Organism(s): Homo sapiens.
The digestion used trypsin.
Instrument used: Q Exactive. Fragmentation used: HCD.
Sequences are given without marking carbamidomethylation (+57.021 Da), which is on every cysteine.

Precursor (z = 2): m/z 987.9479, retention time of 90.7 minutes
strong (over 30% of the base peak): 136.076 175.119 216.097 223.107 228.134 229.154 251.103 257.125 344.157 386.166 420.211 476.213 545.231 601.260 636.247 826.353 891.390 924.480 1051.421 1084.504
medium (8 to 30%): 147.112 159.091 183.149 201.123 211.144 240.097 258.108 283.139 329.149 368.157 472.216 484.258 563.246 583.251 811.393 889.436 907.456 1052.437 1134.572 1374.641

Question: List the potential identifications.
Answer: SQQQEPLLCPSYQSYF
Confidence: 0.99
Could also be: none in contention

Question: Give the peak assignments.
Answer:
136.08: Imm-Y
891.39: y(7)
601.26: b(5)
216.10: b(2)
1051.42: y(8)
924.48: b(8)
223.11: internal SY-CO
257.13: internal QQ
476.21: internal PSYQ
1084.50: b(9)
344.16: b(3)
386.17: internal QQE
251.10: internal SY
240.10: internal QE-H2O
183.15: internal PL-CO
811.39: b(7)
563.25: internal PSYQS
211.14: internal PL
484.26: internal PLLC
329.15: y(2)
472.22: b(4)
258.11: internal QE
1374.64: y(11)
368.16: internal QQE-H2O
583.25: b(5)-H2O
907.46: b(8)-NH3

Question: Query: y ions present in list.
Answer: y2, y7, y8 and y11.